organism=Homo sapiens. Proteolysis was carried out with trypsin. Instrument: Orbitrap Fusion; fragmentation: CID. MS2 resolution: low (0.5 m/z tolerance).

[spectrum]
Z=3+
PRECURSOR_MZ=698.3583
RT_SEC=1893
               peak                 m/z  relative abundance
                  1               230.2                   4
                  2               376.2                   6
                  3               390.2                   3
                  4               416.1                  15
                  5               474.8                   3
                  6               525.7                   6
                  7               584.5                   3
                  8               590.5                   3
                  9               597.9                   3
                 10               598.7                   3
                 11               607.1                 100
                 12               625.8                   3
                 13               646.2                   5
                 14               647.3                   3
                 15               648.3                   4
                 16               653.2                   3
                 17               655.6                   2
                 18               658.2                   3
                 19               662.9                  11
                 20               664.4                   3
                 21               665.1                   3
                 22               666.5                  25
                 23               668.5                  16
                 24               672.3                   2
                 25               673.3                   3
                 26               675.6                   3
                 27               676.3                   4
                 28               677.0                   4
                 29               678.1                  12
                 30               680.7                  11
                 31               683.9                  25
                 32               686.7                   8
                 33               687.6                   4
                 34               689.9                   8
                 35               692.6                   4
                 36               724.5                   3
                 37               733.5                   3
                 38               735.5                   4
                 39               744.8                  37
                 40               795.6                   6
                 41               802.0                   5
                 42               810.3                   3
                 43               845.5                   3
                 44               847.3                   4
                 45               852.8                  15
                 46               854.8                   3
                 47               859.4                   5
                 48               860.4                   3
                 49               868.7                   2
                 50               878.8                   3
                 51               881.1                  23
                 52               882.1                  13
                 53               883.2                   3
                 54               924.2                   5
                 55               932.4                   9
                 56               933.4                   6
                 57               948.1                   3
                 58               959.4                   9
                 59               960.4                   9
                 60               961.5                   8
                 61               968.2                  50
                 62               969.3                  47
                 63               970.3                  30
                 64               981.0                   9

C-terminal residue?
Lysine (K)

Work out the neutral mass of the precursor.
Subtract 1.00728 from the m/z and multiply the result by 3: 2092.053 Da.

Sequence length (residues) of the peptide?
Its length is 11 residues.

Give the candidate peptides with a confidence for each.
[TMT6plex]-C[Carbamidomethyl]TDC[Carbamidomethyl]DYTTNK[TMT6plex]K[TMT6plex]
Conf.: almost certain
Lower-ranked matches: none in contention

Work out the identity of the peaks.
y1: 376.2
b1: 390.2
y6++: 607.1
y7++: 664.4
b9++: 680.7
y2: 733.5
y8++: 744.8
y9++: 802.0
y10++: 852.8
b10++: 859.4

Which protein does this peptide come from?
Zinc finger Y-chromosomal protein (ZFY, P08048), residues 454 to 464 (shared; other genes: 1).

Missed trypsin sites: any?
1, located after K10.